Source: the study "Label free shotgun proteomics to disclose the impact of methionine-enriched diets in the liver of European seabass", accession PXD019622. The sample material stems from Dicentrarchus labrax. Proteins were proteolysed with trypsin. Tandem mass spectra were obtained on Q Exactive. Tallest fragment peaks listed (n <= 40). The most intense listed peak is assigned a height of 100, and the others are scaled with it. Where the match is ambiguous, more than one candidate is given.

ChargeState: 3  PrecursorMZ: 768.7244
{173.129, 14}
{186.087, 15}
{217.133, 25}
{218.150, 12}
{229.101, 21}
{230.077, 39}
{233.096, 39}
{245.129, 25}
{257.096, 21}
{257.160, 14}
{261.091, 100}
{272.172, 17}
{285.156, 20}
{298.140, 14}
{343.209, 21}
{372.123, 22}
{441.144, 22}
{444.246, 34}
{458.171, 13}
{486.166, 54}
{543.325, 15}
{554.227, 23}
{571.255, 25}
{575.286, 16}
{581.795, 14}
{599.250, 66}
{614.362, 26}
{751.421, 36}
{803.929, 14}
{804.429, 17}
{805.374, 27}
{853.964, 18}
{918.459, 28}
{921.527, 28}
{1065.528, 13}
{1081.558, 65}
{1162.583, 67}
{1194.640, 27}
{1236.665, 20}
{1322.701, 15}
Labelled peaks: {"272.172": "y2", "343.209": "y3", "543.325": "y5", "614.362": "y6", "751.421": "y7", "921.527": "y9", "1081.558": "y10", "1194.640": "y11", "1322.701": "y12", "803.929": "y16++", "257.096": "b2", "372.123": "b3", "486.166": "b4", "599.250": "b5", "1065.528": "b21++", "229.101": "a2", "458.171": "a4", "571.255": "a5", "186.087": "internal AGG", "230.077": "internal DN", "285.156": "internal GVQ", "804.429": "y16++ 13C"}
Ranked matches:
1) C(+39.99)LDNIVAGGVQIC(+57.02)GLHATVAPR 0.75
Measured neutral mass: 2303.151 Da